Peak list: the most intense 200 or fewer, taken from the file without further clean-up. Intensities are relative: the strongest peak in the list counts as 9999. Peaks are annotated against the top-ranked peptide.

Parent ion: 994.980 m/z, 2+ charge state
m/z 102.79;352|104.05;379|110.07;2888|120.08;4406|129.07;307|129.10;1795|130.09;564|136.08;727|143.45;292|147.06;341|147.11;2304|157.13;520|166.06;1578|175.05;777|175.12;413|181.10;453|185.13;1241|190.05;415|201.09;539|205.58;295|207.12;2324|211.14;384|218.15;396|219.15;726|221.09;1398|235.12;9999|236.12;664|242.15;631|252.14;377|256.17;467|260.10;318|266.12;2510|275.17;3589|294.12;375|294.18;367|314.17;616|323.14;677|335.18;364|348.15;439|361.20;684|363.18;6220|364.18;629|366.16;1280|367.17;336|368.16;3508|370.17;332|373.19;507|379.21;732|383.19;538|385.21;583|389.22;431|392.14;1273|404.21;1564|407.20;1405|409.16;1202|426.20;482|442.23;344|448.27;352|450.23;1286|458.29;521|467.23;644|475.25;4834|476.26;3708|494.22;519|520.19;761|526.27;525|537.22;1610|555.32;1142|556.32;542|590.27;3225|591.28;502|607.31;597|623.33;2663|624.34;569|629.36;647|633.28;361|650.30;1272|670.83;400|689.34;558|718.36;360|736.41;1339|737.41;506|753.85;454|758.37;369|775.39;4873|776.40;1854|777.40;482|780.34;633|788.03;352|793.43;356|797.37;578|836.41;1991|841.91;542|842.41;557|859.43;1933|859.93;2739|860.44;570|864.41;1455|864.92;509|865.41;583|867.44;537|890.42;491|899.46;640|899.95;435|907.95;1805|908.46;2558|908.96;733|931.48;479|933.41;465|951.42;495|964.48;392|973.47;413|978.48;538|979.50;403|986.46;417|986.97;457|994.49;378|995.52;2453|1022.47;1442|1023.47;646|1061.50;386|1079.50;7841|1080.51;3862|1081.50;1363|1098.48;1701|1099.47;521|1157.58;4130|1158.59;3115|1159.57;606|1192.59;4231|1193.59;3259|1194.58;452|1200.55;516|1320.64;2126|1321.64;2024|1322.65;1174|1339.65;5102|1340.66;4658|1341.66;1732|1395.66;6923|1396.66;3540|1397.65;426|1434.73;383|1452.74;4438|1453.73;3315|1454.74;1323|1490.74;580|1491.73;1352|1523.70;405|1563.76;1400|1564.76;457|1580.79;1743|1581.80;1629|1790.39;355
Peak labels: Imm-M at 104.05, Imm-H at 110.07, Imm-F at 120.08, internal GA at 129.07, y1-H2O at 129.10, y1-NH3 at 130.09, a1 at 147.06, y1 at 147.11, b1 at 175.05, internal AE at 201.09, internal PH-CO at 207.12, y2 at 218.15, internal PH at 235.12, internal PH iso1 at 236.12, internal QL at 242.15, internal HQ at 266.12, y3 at 275.17, internal PHQ at 363.18, internal PHQ iso1 at 364.18, internal HQL at 379.21, internal QLF at 389.22, y4 at 404.21, b3 at 409.16, y5 at 475.25, internal PHQL at 476.26, b4-NH3 at 520.19, b4 at 537.22, y6 at 590.27, y6 iso1 at 591.28, internal PHQLF at 623.33, internal PHQLF iso1 at 624.34, b5-NH3 at 633.28, b5 at 650.30, y7 at 689.34, y14-NH3^2 at 718.36, b6-NH3 at 780.34, b6 at 797.37, y8 at 836.41, y16^2 at 859.43, y16^2 iso1 at 859.93, y17^2 at 907.95, y17^2 iso1 at 908.46, y17^2 iso2 at 908.96, prec-NH3^2 at 986.46, prec-NH3^2 iso1 at 986.97, y10 at 1022.47, y10 iso1 at 1023.47, y11-H2O at 1061.50, y11 at 1079.50, y11 iso1 at 1080.51, y12 at 1192.59, y12 iso1 at 1193.59, y12 iso2 at 1194.58, y13 at 1339.65, y13 iso1 at 1340.66, y13 iso2 at 1341.66, y14-H2O at 1434.73, y14 at 1452.74, y15-NH3 at 1563.76, y15-NH3 iso1 at 1564.76, y15 at 1580.79, y15 iso1 at 1581.80
Best match: [Carbamyl]-MPHQLFIGGEFVDAEGAK
How sure: high
Share of listed intensity explained: 58%
Bond coverage: 16 of 17
From protein: Cytosolic 10-formyltetrahydrofolate dehydrogenase (ALDH1L1, O75891)
Species: Homo sapiens

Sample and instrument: The sample was obtained from Homo sapiens. Recorded for this sample: material: liver tissue; method: LC-MS/MS, Q Exactive HF. Digestion: trypsin. Fragmented using HCD.